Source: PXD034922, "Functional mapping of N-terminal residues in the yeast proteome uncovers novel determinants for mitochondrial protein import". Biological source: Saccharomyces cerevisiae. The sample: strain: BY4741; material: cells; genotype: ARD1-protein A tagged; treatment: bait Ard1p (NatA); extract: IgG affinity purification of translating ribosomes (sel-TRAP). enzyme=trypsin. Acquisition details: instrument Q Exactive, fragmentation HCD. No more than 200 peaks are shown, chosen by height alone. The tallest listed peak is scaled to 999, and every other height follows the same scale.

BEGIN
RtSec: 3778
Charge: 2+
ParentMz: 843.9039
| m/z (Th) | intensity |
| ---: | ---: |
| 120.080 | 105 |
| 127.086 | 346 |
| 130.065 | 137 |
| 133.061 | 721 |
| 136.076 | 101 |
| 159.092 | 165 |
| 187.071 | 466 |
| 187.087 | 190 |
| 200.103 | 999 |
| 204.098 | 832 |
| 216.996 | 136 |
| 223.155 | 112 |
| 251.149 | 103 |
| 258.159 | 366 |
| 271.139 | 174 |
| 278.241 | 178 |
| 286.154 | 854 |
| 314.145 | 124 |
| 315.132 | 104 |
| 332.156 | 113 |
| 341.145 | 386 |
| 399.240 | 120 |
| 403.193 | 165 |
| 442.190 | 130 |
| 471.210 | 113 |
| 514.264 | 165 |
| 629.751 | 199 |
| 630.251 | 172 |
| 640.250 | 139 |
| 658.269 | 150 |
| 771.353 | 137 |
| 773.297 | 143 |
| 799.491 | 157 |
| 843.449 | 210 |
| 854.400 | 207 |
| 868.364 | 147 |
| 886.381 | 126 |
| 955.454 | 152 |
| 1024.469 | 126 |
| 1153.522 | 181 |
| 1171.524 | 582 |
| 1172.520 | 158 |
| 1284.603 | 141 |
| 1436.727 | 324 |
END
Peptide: VWLDPNETSEIAQAN
Assignment confidence: 99%
Alternatives: none close
Molecular formula: C73H111N19O27; Monoisotopic mass: 1685.7897 Da; Matched intensity: 70%; Bond coverage: 10 of 14; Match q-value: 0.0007; Species: Saccharomyces cerevisiae; Measured neutral mass: 1685.793 Da; Residues whose order the peaks leave open: V1-W2, P5-E7, S9-E10
Matched peaks:
133.061: y1
159.092: W immonium
187.071: y2-NH3
200.103: internal AQ
204.098: y2
258.159: a2
271.139: internal AQA
286.154: b2
314.145: y3-H2O
315.132: y3-NH3
332.156: y3
341.145: internal PNE
399.240: b3
403.193: y4
442.190: internal PNET
514.264: b4
658.269: internal PNETSE
854.400: b7
955.454: b8
1024.469: b9-H2O
1153.522: b10-H2O
1171.524: b10
1172.520: b10 iso1
1284.603: b11